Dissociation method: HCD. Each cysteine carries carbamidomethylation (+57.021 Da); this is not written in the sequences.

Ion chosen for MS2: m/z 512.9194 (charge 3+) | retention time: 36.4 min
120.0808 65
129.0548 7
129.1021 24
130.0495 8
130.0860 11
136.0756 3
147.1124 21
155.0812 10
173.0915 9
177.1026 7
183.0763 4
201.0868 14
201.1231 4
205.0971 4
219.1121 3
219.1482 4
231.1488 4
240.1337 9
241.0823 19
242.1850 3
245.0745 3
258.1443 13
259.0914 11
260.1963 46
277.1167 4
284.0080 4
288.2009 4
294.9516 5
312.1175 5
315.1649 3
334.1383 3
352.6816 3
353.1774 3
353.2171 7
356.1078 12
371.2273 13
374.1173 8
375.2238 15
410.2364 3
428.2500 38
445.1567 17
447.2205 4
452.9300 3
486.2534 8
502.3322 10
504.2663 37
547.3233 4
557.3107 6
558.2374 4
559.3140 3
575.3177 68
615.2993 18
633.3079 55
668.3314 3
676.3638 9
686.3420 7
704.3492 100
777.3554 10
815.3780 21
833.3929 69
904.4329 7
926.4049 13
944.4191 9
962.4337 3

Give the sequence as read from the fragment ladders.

The precursor's neutral mass is 1535.736 Da, given m/z 512.9194 and charge 3+.

y ladder as read from the C-terminus, with water plus a proton (19.018) as the base:
y1 147.1124: +128.0946 = K
y2 260.1963: +113.0839 = L/I
y3 375.2238: +115.0275 = D
y4 504.2663: +129.0425 = E
y5 633.3079: +129.0416 = E
y? 962.4337: +329.1258 = residues left unassigned
Between the last y ion and the whole peptide (MH+): 574.31 = residues left unassigned

b series from the N-terminal end, starting value H+ (1.007):
b2 258.1443: +257.1370 = possibly E + K, or R + T (order not shown)
b3 371.2273: +113.0830 = L/I
b4 428.2500: +57.0227 = G
b5 575.3177: +147.0677 = F
b7 833.3929: +258.0752 = a mass that would fit E + E
b8 904.4329: +71.0400 = A

These steps get as far as [gap 257.1370]LGF[gap 258.0752]AEEDLK, leaving the gaps open. Each L may be isoleucine.

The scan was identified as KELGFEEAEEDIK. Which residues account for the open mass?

257.1370 Da is KE, whose residues add up to 257.138.
258.0752 Da is EE, whose residues add up to 258.085.
Calculated mass 1535.736 Da; observed 1535.736 Da.

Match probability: 0.99
Fragment ions: 147.1124 [y1], 260.1963 [y2], 375.2238 [y3], 504.2663 [y4], 633.3079 [y5], 962.4337 [y8], 258.1443 [b2], 371.2273 [b3], 428.2500 [b4], 575.3177 [b5], 352.6816 [b6^2+], 833.3929 [b7], 904.4329 [b8], 129.1021 [y1-H2O], 130.0860 [y1-NH3], 242.1850 [y2-H2O], 486.2534 [y4-H2O], 615.2993 [y5-H2O], 944.4191 [y8-H2O], 240.1337 [b2-H2O], 353.2171 [b3-H2O], 410.2364 [b4-H2O], 557.3107 [b5-H2O], 686.3420 [b6-H2O], 547.3233 [a5], 173.0915 [int(EA-CO)], 177.1026 [int(GF-CO)], 183.0763 [int(EA-H2O)], 201.0868 [int(EA)], 205.0971 [int(GF)], 241.0823 [int(EE-H2O)], 245.0745 [int(ED)], 259.0914 [int(EE)], 277.1167 [int(FE)], 334.1383 [int(GFE)], 356.1078 [int(EED-H2O)], 374.1173 [int(EED)], 445.1567 [int(AEED)], 447.2205 [int(ELGF)], 120.0808 [F immonium]